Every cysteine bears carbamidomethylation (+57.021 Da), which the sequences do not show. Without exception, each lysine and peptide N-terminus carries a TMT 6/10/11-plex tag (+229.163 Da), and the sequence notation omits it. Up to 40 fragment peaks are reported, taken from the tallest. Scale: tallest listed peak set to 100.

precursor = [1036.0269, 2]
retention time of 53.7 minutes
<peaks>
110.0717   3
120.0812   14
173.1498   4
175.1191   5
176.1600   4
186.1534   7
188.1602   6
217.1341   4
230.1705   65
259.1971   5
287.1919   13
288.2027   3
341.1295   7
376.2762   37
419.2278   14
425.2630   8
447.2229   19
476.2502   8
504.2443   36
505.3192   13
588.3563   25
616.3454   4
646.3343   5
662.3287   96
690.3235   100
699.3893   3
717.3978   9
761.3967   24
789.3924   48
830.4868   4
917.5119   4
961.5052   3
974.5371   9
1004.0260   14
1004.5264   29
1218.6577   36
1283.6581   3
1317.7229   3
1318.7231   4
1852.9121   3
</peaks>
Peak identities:
ion	m/z
y(1)	376.2762
y(2)	505.3192
b(1)	287.1919
b(2)	447.2229
b(3)	504.2443
b(4)	690.3235
b(5)	789.3924
y(3)-CH4SO	588.3563
y(4)-CH4SO	717.3978
y(5)-CH4SO	830.4868
y(6)-CH4SO	917.5119
y(7)-CH4SO	974.5371
y(9)-CH4SO	1218.6577
y(10)-CH4SO	1317.7229
a(1)	259.1971
a(2)	419.2278
a(3)	476.2502
a(4)	662.3287
a(5)	761.3967
p-CH4SO(2+)	1004.0260
imm(F)	120.0812
tag ion	230.1705
p-CH4SO(2+) M+1	1004.5264
y(10)-CH4SO M+1	1318.7231
Suggested sequence: GCGWVPFGSLEM(ox)EK
Confidence: 0.99
PTMs: oxidation on M12 | Molecular formula: C87[13C]8H145N19[15N]2O26S2 | Theoretical neutral mass: 2070.0320 Da | From protein: Nebulin (Neb, A0A571BF58) | Protein positions: 953-966 | Species: Mus musculus

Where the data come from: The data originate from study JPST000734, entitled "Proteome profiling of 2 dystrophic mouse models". This one is from Mus musculus. Recorded for this sample: strain: C57BL/6 background; material: tibialis anterior muscle; health: mixed: healthy and Duchenne muscular dystrophy models; time: 16 weeks of age; multiplexed genotypes: wild type, mdx, mdx52 (3 mice each); fraction: IEF fraction 62. Peptides were produced with trypsin as the protease. Tandem mass spectra were obtained on Q Exactive by means of HCD fragmentation.